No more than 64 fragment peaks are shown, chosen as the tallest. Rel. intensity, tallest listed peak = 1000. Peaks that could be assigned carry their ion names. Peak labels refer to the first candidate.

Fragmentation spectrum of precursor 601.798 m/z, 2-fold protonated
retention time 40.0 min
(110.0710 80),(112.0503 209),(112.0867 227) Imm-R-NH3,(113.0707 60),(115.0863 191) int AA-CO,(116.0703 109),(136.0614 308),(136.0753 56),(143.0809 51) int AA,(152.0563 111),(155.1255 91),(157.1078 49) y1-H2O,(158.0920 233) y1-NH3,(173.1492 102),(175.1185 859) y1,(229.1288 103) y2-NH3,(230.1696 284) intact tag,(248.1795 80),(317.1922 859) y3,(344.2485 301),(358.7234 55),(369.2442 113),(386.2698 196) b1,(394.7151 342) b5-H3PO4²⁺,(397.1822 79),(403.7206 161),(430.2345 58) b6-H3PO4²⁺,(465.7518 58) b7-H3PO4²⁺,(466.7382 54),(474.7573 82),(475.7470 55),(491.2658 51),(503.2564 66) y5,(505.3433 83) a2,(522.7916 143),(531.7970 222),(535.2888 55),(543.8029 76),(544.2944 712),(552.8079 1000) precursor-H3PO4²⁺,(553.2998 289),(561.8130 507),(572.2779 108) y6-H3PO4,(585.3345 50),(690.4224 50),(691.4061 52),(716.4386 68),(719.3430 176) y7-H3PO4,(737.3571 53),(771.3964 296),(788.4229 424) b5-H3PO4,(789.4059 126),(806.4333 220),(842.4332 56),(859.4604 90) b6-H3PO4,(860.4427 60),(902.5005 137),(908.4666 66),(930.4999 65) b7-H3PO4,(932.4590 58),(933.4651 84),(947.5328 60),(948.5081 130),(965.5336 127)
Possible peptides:
#1 (tmt)-RFS(ph)ADAAR (99%)
Modifications: a TMT 6/10/11-plex tag on the N-terminus and phosphorylation on S3
Bonds covered: 4 of 7
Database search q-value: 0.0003
Source protein: Probable ATP-dependent RNA helicase DDX52 (DDX52, Q9Y2R4)
Residues the ladder does not order: F2-S3, A4-D5

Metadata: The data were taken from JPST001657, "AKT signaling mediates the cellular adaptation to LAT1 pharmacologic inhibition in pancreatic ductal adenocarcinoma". Sample source (organism): Homo sapiens. Digest: trypsin. Run on Q Exactive.